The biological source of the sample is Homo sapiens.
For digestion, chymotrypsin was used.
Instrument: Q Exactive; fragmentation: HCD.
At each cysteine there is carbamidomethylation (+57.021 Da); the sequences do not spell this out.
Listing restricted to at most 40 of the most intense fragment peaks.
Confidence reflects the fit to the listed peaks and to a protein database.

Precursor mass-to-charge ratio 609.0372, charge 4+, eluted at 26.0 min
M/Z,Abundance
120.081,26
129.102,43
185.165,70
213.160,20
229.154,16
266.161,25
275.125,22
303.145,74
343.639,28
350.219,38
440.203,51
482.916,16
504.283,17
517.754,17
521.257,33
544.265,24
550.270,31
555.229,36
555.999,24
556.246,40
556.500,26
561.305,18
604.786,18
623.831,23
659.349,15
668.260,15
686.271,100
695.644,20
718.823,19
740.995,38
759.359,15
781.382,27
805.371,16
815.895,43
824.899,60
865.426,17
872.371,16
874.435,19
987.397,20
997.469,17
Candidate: VLHKSKSEEAHAEDSVMDHHF, probability 99%
Mods: none
Calculated mass: 2432.1179 Da
Explained intensity: 83%
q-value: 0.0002
Source protein: SERPINE1 mRNA-binding protein 1 (SERBP1, Q8NC51)
Residues: 324-344
Species: Homo sapiens
Observed mass: 2432.120 Da
Residues whose order the peaks leave open: V1-L2, K4-H11, H20-F21
Ions assigned:
303.145  y2
440.203  y3
555.229  y4
686.271  y5
343.639  y5 2+
872.371  y7
987.397  y8
740.995  y19 3+
555.999  y19 4+
213.160  b2
350.219  b3
623.831  b11 2+
659.349  b12 2+
482.916  b13 3+
781.382  b14 2+
521.257  b14 3+
824.899  b15 2+
550.270  b15 3+
874.435  b16 2+
997.469  b18 2+
668.260  y5-H2O
815.895  b15-H2O 2+
865.426  b16-H2O 2+
185.165  a2
604.786  p-NH3 4+
266.161  internal HK
275.125  internal HH
120.081  Imm-F
556.246  y19 4+ iso1
556.500  y19 4+ iso2